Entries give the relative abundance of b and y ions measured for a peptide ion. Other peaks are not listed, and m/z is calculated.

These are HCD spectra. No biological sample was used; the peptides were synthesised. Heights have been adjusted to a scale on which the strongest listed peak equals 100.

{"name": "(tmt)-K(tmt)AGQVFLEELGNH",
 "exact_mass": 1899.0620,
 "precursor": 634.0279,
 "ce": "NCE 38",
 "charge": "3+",
 "Mz": [156.077, 270.120, 294.218, 327.141, 329.736, 358.247, 422.276, 440.225, 471.810, 545.345, 569.268, 587.428, 601.887, 666.408, 730.929, 787.471, 815.982, 843.545, 942.614, 1089.682, 1202.766, 1331.809],
 "RelativeIntensity": [100, 14, 4, 14, 2, 6, 45, 6, 60, 88, 3, 6, 61, 85, 87, 14, 13, 12, 8, 7, 3, 3],
 "annotation": ["y1", "y2", "b1^2", "y3", "b2^2", "b3^2", "b4^2", "y4", "b5^2", "b6^2", "y5", "b1", "b7^2", "b8^2", "b9^2", "b10^2", "b11^2", "b4", "b5", "b6", "b7", "b8"]}

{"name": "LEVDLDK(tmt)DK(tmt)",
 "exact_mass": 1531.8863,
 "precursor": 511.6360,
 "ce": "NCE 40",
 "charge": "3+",
 "Mz": [243.134, 342.202, 376.276, 424.784, 457.229, 482.297, 491.303, 538.839, 596.353, 645.887, 710.408, 848.561],
 "RelativeIntensity": [68, 2, 100, 73, 2, 41, 24, 69, 66, 57, 17, 3],
 "annotation": ["b2", "b3", "y1", "y3^2", "b4", "y4^2", "y2", "y5^2", "y6^2", "y7^2", "y8^2", "y3"]}

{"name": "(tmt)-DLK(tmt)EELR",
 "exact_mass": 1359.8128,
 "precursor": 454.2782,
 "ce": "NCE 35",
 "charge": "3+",
 "Mz": [175.119, 288.203, 345.197, 408.273, 417.246, 452.277, 458.281, 472.794, 508.819, 537.316, 593.858],
 "RelativeIntensity": [24, 48, 11, 14, 5, 3, 3, 31, 25, 100, 21],
 "annotation": ["y1", "y2", "b1", "b3^2", "y3", "y5^2", "b2", "b4^2", "y6^2", "b5^2", "b6^2"]}

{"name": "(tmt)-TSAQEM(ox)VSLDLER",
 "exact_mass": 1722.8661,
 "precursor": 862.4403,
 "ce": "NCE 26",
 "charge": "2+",
 "Mz": [175.119, 304.162, 331.218, 417.246, 418.250, 489.287, 532.273, 617.346, 645.357, 732.389, 746.388, 893.424, 978.492, 992.492, 1079.524, 1107.535, 1192.608, 1235.594, 1306.631, 1307.635, 1393.663, 1549.762],
 "RelativeIntensity": [42, 3, 24, 100, 21, 11, 6, 14, 3, 10, 14, 5, 4, 8, 3, 4, 4, 3, 4, 22, 4, 6],
 "annotation": ["y1", "y2", "b1", "y3", "b2", "b3", "y4", "b4", "y5", "y6", "b5", "b6", "y8", "b7", "b8", "y9", "b9", "y10", "y11", "b10", "y12", "b12"]}

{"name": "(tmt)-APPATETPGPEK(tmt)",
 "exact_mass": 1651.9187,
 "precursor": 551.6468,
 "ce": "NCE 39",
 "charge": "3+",
 "Mz": [301.207, 301.689, 330.200, 376.276, 378.726, 398.260, 429.250, 505.318, 566.350, 602.371, 659.393, 667.398, 756.445, 796.440, 857.493, 897.488],
 "RelativeIntensity": [61, 96, 19, 60, 82, 26, 4, 36, 51, 62, 100, 30, 84, 39, 3, 16],
 "annotation": ["b1", "y3^2", "y4^2", "y1", "y5^2", "b2", "y6^2", "y2", "b4", "y3", "y4", "b5", "y5", "b6", "y6", "b7"]}

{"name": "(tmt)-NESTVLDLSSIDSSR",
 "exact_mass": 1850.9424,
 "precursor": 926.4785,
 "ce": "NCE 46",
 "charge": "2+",
 "Mz": [175.119, 262.151, 344.213, 349.183, 464.210, 473.256, 560.288, 577.294, 661.335, 664.326, 751.358, 760.404, 864.442, 873.488, 979.469, 988.515, 1092.553, 1101.599],
 "RelativeIntensity": [71, 13, 55, 100, 7, 42, 39, 5, 54, 6, 5, 33, 25, 7, 3, 30, 1, 1],
 "annotation": ["y1", "y2", "b1", "y3", "y4", "b2", "b3", "y5", "b4", "y6", "y7", "b5", "y8", "b6", "y9", "b7", "y10", "b8"]}

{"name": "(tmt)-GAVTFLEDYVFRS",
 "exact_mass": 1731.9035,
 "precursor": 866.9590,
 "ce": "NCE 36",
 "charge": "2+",
 "Mz": [262.151, 287.192, 358.229, 409.219, 457.297, 508.288, 558.345, 671.351, 705.413, 786.378, 814.438, 818.497, 915.421, 947.540, 1028.505, 1062.567, 1175.573, 1225.630, 1276.621, 1324.699, 1375.689, 1446.726],
 "RelativeIntensity": [9, 18, 43, 7, 40, 4, 30, 100, 40, 19, 16, 22, 7, 14, 8, 60, 10, 13, 12, 5, 6, 3],
 "annotation": ["y2", "b1", "b2", "y3", "b3", "y4", "b4", "y5", "b5", "y6", "b12^2", "b6", "y7", "b7", "y8", "b8", "y9", "b9", "y10", "b10", "y11", "y12"]}